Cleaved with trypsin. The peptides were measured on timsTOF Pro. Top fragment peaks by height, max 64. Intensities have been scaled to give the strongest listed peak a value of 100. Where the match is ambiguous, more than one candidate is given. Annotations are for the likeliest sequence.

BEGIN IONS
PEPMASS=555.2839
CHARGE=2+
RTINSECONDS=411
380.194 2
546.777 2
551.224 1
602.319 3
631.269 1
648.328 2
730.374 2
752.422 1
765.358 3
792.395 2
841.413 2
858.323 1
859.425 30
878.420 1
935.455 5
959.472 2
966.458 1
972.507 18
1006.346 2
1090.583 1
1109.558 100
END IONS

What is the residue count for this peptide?
9 residues in total.

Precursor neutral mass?
Using (m/z − 1.00728) × 2, the mass is 1108.553 Da.

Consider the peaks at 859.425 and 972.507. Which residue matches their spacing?
Difference 113.082, in line with leucine or isoleucine (L/I) (residue mass 113.084).

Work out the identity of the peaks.
1109.558 is parent; 859.425 is y7; 972.507 is y8; 935.455 is b8; 602.319 is y5; 730.374 is y6; 546.777 is parent-17^2+; 841.413 is y7-18; 380.194 is b3; 878.420 is b7

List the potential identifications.
HLEQIEQGR
How sure: almost certain, 99%

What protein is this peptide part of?
Glucose-6-phosphate 1-dehydrogenase (PDIGIT_LOCUS6384, A0A9W4UBU6), residues 116 to 124.

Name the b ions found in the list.
b3, b7 and b8.